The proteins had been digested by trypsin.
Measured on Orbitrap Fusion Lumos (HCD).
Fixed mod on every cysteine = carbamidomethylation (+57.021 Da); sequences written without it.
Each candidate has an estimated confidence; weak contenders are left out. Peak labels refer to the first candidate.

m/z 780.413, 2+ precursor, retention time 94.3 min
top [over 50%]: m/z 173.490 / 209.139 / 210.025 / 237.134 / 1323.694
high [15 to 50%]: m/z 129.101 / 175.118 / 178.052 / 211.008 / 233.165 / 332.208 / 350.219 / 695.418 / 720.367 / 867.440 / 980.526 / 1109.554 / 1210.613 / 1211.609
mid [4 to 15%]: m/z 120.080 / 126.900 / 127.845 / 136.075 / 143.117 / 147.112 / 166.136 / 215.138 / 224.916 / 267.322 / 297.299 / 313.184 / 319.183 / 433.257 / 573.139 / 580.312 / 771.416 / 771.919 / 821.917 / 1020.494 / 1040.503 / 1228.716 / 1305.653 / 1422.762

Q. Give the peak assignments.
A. imm F = 120.080; y1 = 175.118; a2 = 209.139; IT internal = 215.138; b2 = 237.134; b3-H2O = 332.208; b3 = 350.219; b4-H2O = 433.257; b5 = 580.312; y7 = 720.367; precursor-H2O 2+ = 771.416; precursor-H2O 2+ iso1 = 771.919; y8 = 867.440; y9 = 980.526; y10 = 1109.554; y11 = 1210.613; y11 iso1 = 1211.609; y12 = 1323.694; y13 = 1422.762

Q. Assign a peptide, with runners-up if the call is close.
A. HVITELFTTQSGAR
Conf.: 99%